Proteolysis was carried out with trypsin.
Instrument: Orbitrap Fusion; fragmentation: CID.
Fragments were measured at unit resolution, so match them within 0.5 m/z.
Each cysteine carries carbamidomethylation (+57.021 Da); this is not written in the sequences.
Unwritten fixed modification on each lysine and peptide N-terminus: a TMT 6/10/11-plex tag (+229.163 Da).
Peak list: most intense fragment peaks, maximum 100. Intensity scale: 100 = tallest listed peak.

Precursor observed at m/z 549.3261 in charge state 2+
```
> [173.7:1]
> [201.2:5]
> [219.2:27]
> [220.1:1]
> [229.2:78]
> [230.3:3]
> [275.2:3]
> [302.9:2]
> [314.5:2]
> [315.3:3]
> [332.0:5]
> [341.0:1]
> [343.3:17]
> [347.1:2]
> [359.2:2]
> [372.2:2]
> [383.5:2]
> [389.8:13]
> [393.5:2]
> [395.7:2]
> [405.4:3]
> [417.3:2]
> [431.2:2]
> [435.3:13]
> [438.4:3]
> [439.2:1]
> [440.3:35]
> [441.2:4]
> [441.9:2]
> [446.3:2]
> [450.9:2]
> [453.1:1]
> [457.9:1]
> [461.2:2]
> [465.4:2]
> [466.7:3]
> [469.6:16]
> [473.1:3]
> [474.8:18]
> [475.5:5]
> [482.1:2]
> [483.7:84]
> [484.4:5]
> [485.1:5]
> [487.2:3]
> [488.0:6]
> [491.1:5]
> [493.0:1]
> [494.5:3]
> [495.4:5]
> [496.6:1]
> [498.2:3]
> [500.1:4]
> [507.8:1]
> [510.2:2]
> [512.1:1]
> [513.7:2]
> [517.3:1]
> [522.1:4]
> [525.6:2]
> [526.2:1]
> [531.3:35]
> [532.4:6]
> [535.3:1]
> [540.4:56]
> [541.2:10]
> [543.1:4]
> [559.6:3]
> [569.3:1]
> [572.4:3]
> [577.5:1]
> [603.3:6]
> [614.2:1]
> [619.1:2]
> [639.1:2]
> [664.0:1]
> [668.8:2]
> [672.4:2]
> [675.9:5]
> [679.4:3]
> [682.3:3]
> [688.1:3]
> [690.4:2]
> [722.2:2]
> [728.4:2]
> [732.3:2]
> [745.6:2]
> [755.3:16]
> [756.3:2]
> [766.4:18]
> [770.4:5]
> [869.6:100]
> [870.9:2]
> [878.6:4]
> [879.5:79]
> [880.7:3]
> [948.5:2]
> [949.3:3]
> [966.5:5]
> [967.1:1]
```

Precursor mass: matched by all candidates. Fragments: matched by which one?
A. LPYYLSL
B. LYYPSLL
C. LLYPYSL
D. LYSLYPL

A; LPYYLSL. Matched b and y ions by option: 10 for A, 5 for B, 6 for C and 5 for D.

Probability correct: 98%
Ion assignments:
y2+: 219.2
y4+: 495.4
y6+: 755.3
b1+: 343.3
b2+: 440.3
b3+: 603.3
b4+: 766.4
b5+: 879.5
b6+: 966.5
a1+: 315.3
parent-H2O++: 540.4
b2+ M+1: 441.2
y6+ M+1: 756.3
b5+ M+1: 880.7